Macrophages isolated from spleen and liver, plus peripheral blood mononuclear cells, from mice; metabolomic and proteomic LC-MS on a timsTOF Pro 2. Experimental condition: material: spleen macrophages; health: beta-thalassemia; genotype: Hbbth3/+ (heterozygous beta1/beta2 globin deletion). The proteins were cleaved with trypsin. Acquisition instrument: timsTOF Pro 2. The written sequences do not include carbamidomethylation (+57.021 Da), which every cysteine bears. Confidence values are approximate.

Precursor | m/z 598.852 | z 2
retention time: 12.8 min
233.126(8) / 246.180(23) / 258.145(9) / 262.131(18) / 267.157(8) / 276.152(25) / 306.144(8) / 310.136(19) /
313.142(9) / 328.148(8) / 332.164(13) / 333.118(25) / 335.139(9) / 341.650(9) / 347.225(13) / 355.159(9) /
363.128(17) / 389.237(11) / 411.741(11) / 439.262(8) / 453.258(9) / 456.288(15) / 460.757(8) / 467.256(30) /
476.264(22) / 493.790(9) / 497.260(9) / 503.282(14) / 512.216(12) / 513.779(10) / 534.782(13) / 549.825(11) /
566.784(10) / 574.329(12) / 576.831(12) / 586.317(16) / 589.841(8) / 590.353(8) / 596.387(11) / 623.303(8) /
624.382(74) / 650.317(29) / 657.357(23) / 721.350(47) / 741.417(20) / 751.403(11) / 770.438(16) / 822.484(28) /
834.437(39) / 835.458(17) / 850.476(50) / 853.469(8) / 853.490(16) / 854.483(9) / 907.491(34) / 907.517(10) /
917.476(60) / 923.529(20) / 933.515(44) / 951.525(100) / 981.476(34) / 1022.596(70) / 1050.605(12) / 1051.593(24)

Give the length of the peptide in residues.
11 residues long.

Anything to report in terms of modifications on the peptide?
The answer is no.

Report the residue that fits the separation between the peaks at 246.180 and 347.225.
gap=101.045; residue=threonine (T); residue mass=101.048

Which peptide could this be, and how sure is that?
- VSIRPAPETVK | 0.99

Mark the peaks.
b9 951.525 | b6 624.382 | a10 1022.596 | b8 850.476 | b9-H2O 933.515 | b9-H2O++ 467.256 | a8 822.484 | y2 246.180 | y4 476.264 | y7 741.417 | a9 923.529 | b4 456.288 | y3 347.225 | b10 1050.605 | a6 596.387 | int. PET 328.148 | b4-NH3 439.262 | prec-H2O++ 589.841
Likely also present: SQM[Oxidation]LAM[Oxidation]NIEK/2 at m/z 598.78, with y2 276.152 | y3 389.237 | y4 503.282 | y5 650.317 | y6 721.350 | y7 834.437 | y8 981.476